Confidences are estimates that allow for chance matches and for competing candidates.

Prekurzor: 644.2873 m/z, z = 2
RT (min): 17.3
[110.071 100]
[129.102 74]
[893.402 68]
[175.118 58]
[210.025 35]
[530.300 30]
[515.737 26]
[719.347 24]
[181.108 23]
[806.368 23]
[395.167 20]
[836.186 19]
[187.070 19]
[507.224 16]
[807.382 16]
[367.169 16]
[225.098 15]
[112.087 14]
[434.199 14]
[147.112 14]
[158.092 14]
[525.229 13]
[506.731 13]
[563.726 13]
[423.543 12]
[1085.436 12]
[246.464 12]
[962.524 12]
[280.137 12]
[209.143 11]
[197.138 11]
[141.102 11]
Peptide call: DAAHSSPQFGDR, probability 0.99
Calculated mass: 1286.5640 Da; Error: -3.0 ppm; Explained intensity: 57%; Bond coverage: 6 of 11; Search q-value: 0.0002; Precursor neutral mass: 1286.560 Da
Fragment ions: 110.071 H immonium; 112.087 R-NH3 immonium; 158.092 y1-NH3; 175.118 y1; 187.070 b2; 225.098 internal HS; 280.137 internal AAH; 367.169 a4; 395.167 b4; 506.731 y9-H2O++; 507.224 y9-NH3++; 515.737 y9++; 719.347 y6; 806.368 y7; 893.402 y8

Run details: Organism(s): Nitrospira moscoviensis. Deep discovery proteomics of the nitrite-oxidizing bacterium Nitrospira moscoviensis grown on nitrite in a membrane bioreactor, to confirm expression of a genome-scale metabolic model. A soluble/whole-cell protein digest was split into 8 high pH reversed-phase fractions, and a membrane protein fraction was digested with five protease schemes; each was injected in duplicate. Experimental condition: run type: fraction series; strain: M-1; genome: NZ_CP011801.1; material: cells; medium: NOB mineral salts medium with nitrite; setting: membrane bioreactor, steady state; extract: soluble protein fraction, high pH reversed-phase fractionated; fraction: high pH fraction 2. The digestion used trypsin. Instrument of acquisition: Q Exactive.